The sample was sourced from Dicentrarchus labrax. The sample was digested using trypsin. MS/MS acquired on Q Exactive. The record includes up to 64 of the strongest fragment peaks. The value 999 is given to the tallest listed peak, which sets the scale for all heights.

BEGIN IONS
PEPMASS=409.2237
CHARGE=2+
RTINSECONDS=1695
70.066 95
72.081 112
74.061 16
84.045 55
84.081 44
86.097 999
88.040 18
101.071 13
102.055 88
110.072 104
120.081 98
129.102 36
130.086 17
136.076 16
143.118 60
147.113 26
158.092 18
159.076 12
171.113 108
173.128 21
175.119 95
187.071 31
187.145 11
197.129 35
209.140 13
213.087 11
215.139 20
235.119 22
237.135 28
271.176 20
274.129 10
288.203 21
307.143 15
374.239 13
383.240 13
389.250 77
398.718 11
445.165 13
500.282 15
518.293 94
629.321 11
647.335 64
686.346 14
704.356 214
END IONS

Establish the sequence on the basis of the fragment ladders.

The neutral mass is 816.433 Da for the 2+ precursor at m/z 409.2237.

y ladder, read from the C-terminal end, beginning with water plus a proton (19.018):
y1 175.119: +156.101 = R
y2 288.203: +113.084 = L/I
y3 389.250: +101.047 = T
y4 518.293: +129.043 = E
y5 647.335: +129.042 = E
y6 704.356: +57.021 = G
Final y -> MH+: 113.08 = L/I

The matched sequence, LGEETLR, has a theoretical mass of 816.434 Da. The mass differences alone cannot distinguish L from I.

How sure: 99%
Explained peaks: [(74.061, "imm T"), (84.045, "imm E-H2O"), (86.097, "imm L/I"), (102.055, "imm E"), (143.118, "a2"), (158.092, "y1-NH3"), (159.076, "internal GE-CO"), (171.113, "b2"), (175.119, "y1"), (187.071, "internal GE"), (187.145, "internal TL-CO"), (197.129, "internal TL-H2O"), (215.139, "internal TL"), (271.176, "y2-NH3"), (288.203, "y2"), (389.250, "y3"), (500.282, "y4-H2O"), (518.293, "y4"), (629.321, "y5-H2O"), (647.335, "y5"), (686.346, "y6-H2O"), (704.356, "y6")]